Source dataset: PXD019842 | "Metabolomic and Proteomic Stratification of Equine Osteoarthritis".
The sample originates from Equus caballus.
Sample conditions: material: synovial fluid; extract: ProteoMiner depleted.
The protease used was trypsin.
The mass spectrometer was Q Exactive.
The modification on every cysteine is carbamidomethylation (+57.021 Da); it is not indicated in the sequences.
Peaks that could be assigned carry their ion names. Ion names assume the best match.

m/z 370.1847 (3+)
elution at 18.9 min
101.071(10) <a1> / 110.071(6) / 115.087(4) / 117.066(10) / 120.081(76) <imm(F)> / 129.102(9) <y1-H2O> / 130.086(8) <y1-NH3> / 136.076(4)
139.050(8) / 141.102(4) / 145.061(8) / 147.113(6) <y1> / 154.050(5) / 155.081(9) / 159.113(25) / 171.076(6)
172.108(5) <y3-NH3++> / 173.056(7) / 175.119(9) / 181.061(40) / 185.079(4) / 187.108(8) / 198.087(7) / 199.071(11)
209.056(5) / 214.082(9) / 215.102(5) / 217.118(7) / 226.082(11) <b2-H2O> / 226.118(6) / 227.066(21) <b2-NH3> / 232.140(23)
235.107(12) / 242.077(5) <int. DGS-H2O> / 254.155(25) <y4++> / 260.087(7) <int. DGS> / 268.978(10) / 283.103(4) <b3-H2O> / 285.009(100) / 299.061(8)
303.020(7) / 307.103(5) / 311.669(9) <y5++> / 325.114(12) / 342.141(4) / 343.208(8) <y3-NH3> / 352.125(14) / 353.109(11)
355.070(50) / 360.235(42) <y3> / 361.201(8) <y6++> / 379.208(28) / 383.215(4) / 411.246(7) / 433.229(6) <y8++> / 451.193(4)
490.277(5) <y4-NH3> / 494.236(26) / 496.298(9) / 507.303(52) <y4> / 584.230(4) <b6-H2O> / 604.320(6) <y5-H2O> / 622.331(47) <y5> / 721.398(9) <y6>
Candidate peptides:
- QDGSVDFGRK, probability 0.99
Modified residues: none
Elemental formula: C46H73N15O17
Calculated monoisotopic mass: 1107.5309 Da
Error: +1.2 ppm
Share of listed intensity explained: 41%
Backbone bonds with an ion: 6 of 9
Taxon: Equus caballus
Order not fixed by the main ion series: Q1-D2, G3-S4, G8-R9